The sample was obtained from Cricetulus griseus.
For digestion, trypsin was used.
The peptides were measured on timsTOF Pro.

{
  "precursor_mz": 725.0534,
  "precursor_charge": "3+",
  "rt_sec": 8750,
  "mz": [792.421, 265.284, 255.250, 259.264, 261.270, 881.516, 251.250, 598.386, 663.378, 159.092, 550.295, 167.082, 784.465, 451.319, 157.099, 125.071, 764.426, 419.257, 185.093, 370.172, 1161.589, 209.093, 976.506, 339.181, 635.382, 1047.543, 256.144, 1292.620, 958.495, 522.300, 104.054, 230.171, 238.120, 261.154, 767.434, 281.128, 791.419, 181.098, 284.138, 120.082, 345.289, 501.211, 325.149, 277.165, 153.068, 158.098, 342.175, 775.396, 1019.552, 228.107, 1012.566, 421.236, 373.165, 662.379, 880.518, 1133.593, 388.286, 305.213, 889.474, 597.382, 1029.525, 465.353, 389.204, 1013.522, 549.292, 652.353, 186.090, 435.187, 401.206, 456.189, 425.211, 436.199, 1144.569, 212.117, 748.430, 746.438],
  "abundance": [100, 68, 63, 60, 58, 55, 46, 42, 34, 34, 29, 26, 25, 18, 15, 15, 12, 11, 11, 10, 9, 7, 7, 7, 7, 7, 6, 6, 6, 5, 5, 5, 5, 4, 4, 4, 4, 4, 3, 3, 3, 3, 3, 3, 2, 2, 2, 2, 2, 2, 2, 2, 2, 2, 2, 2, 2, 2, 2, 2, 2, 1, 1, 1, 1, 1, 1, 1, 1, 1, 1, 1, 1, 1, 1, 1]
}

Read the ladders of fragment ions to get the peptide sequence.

Precursor m/z 725.0534 at 3+ works out to 2172.138 Da neutral mass.

y-ion series, C-terminus onward, starting at 19.018 (water plus a proton):
y1 451.319: +432.301 = K(+304.21)
y2 598.386: +147.067 = F
y3 784.465: +186.079 = W
y4 881.516: +97.051 = P
y5 1012.566: +131.050 = M
Delta (MH+ - last y): 1160.58 = a gap, not read here

The b series goes from the N-terminus, and its starting value is a proton (1.007):
b1 419.257: +418.250 = N with the terminal +304.21
b2 550.295: +131.038 = M
b3 663.378: +113.083 = L/I
b4 792.421: +129.043 = E
b5 889.474: +97.053 = P
b6 976.506: +87.032 = S
b7 1047.543: +71.037 = A
b8 1161.589: +114.046 = N
b9 1292.620: +131.031 = M

The matched sequence, (+304.21)-NMLEPSANMPWFK(+304.21), has a theoretical mass of 2172.136 Da. The ladders do not distinguish L from I.

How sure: 99%
Explained peaks: 104.05 (imm. M) | 120.08 (imm. F) | 159.09 (imm. W) | 167.08 (PS-H2O internal) | 185.09 (PS internal) | 256.14 (PW-CO internal) | 284.14 (PW internal) | 305.21 (intact tag) | 370.17 (PSAN internal) | 419.26 (b_1) | 451.32 (y_1) | 501.21 (PSANM internal) | 522.30 (a_2) | 550.30 (b_2) | 598.39 (y_2) | 635.38 (a_3) | 663.38 (b_3) | 764.43 (a_4) | 767.43 (y_3-NH3) | 775.40 (b_4-NH3) | 784.47 (y_3) | 792.42 (b_4) | 881.52 (y_4) | 889.47 (b_5) | 958.50 (b_6-H2O) | 976.51 (b_6) | 1012.57 (y_5) | 1019.55 (a_7) | 1029.53 (b_7-H2O) | 1047.54 (b_7) | 1133.59 (a_8) | 1144.57 (b_8-NH3) | 1161.59 (b_8) | 1292.62 (b_9)